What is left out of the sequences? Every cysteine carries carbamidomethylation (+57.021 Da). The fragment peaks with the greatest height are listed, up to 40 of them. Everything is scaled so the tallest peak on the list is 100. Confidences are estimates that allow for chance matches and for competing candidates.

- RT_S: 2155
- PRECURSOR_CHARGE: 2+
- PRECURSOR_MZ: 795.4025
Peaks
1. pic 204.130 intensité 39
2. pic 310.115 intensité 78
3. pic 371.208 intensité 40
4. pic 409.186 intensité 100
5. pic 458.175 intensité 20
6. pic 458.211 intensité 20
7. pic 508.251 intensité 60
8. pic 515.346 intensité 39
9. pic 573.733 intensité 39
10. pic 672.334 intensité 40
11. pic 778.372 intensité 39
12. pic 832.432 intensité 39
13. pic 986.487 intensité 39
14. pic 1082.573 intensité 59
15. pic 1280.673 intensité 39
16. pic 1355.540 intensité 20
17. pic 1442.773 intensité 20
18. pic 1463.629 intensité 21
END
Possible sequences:
- DGHVVVSHDENLLR (confidence 60%)
Neutral mass: 1588.790 Da
Labelled peaks: 310.115 = b3, 409.186 = b4, 508.251 = b5, 1082.573 = y9, 1280.673 = y11

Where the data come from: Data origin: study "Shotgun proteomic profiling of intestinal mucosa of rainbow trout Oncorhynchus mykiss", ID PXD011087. Sample origin: Oncorhynchus mykiss. Enzymatic digestion was performed using trypsin. Note that the instrument was TripleTOF 5600.